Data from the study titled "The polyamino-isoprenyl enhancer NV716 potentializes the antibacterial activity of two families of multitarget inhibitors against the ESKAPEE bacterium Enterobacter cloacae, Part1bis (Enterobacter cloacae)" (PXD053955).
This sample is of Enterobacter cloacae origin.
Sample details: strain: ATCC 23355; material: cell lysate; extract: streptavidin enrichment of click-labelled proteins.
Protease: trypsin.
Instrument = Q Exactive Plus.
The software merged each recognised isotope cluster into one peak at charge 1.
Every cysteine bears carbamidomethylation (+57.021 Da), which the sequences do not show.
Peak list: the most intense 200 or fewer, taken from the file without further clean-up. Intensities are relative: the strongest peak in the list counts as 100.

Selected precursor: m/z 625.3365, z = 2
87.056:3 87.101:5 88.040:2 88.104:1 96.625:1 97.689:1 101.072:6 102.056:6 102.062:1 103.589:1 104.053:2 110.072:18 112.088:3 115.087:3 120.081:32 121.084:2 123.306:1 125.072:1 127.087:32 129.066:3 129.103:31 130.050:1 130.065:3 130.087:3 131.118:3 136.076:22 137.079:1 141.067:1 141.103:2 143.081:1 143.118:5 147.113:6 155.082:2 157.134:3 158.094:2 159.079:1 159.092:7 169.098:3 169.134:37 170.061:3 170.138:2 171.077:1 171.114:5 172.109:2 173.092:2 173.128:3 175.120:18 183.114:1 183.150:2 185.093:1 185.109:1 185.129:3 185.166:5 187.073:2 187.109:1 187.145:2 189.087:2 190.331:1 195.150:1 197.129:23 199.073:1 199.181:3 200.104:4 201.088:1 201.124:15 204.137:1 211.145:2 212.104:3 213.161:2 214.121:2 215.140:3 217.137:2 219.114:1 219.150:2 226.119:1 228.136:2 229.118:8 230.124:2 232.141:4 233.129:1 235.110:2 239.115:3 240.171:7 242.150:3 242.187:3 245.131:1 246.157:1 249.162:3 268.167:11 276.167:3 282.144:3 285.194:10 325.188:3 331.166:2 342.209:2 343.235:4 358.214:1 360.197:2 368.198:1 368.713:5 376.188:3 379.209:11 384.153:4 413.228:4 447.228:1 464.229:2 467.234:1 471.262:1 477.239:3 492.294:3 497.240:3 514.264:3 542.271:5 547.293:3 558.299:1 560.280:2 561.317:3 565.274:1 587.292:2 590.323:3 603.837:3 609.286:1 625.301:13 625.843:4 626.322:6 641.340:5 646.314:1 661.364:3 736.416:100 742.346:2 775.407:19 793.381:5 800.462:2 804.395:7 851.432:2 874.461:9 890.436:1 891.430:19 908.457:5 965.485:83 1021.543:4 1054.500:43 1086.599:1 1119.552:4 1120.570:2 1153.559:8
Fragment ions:
  175.120 y1 +R
  232.141 y2 +G
  379.209 y3 +F
  492.294 y4 +I
  736.416 y6 +PF
  368.713 y6²⁺
  908.457 y8 +GD
  965.485 y9 +G
  547.293 y10²⁺ +K
  285.194 b2 +(+43.01)-LK
  514.264 b5 +GGD
  158.094 y1-NH3
  360.197 y6-NH3²⁺
  891.430 y8-NH3
  268.167 b2-NH3
  325.188 b3-NH3
  497.240 b5-NH3
  129.103 a1
  245.131 PF internal
  358.214 PFI internal
  88.040 imm(D)
  112.088 imm(R-NH3)
  120.081 imm(F)
  121.084 imm(F) iso1
Likeliest peptide: (+43.01)-LKGGDPFIFGR - 65%; alternatively LK(+43.01)GGDPFIFGR - 20%
Too few site-determining ions to place the modification firmly.
Precursor neutral mass: 1248.658 Da